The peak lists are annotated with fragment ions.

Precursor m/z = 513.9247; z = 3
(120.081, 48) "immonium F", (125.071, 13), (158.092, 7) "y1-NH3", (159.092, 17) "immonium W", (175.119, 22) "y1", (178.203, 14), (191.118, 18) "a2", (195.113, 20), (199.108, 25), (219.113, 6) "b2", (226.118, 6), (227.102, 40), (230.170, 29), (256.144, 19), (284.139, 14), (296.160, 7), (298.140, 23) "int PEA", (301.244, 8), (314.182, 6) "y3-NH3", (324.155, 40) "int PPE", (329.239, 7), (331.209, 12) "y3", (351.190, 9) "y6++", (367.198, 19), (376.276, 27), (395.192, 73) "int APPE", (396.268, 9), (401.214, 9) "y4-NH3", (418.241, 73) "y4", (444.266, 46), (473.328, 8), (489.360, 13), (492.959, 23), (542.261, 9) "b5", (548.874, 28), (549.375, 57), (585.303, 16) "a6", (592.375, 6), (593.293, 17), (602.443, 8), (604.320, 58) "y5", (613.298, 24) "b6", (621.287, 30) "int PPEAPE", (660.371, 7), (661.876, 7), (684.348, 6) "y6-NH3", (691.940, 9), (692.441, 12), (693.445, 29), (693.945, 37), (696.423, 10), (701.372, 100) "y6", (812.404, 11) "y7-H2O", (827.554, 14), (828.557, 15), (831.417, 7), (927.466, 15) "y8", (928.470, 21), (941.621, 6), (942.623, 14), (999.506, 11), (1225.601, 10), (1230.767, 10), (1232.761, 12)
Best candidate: FAPPEAPEPWSGVR, probability 0.99
PTMs: none
Error: +0.3 ppm
Matched intensity: 48%
Cleavages seen: 8 of 13
Measured neutral mass: 1538.752 Da
Order not shown by the fragments: F1-A2, P3-E5, P7-E8, G12-V13

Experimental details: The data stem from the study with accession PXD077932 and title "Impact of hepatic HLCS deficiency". The biological source of the sample is Mus musculus. Conditions of this sample: run type: fraction series; material: liver; genotype: Hlcs floxed; time: 24 h fasted; tmt mix: eGFP-injected control and iCre-injected Hlcs liver knockout; fraction: 11. The protein sample was treated with trypsin for digestion. Setup: Orbitrap Fusion Lumos, HCD.